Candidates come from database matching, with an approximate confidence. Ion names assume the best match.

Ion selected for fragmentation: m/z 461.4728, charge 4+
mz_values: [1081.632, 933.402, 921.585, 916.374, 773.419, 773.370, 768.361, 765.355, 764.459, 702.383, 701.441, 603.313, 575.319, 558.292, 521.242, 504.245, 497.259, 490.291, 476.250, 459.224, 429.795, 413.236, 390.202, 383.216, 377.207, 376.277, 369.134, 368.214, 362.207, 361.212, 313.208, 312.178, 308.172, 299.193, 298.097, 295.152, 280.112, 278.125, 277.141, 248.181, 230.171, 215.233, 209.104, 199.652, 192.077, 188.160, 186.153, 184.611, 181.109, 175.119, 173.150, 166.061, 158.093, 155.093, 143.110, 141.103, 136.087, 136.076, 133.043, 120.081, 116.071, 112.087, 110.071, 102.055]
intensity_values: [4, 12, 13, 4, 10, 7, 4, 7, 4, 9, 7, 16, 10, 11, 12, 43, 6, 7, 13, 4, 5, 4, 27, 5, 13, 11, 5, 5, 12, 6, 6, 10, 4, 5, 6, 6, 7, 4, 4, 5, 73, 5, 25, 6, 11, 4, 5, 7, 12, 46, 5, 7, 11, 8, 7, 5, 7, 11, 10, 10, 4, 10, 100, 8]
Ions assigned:
| m/z | ion |
|---|---|
| 102.055 | imm(E) |
| 110.071 | imm(H) |
| 112.087 | imm(R-NH3) |
| 120.081 | imm(F) |
| 133.043 | imm(C(cam)) |
| 158.093 | y1-NH3 |
| 175.119 | y1 |
| 181.109 | int AH-CO |
| 209.104 | int AH |
| 230.171 | cleaved tag |
| 295.152 | y2-NH3 |
| 298.097 | int HC[+57.0215] |
| 308.172 | int VAH |
| 312.178 | y2 |
| 362.207 | a1 |
| 369.134 | int AHC[+57.0215] |
| 383.216 | y3 |
| 390.202 | b1 |
| 476.250 | a2 |
| 497.259 | y4 |
| 504.245 | b2 |
| 575.319 | a3 |
| 603.313 | b3 |
| 702.383 | b4 |
| 773.370 | y6 |
| 773.419 | b5 |
| 916.374 | y7-NH3 |
| 933.402 | y7 |
Leading candidate: [+229.1629]-C[+57.0215]NVVAHC[+57.0215]FENAHR (confidence 99%)
Mods: a TMT 6/10/11-plex tag on the N-terminus, carbamidomethylation on C1 and carbamidomethylation on C7
Calculated mass: 1841.8616 Da
Cleavages seen: 11 of 12
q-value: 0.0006
Order taken from the database: F8-E9

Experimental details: The sample derives from Homo sapiens. Sample conditions: strain: iPSC line with NKX2-1 GFP and SFTPC tdTomato reporters; material: iPSC-derived alveolar epithelial type 2 cells; genotype: doxycycline-inducible KRAS G12D in AAVS1; extract: whole proteome; tmt mix: doxycycline vs vehicle. The proteins were cleaved with trypsin. Run on Q Exactive HF-X. Where isotope peaks gave a fragment's charge, it was converted to its singly charged m/z.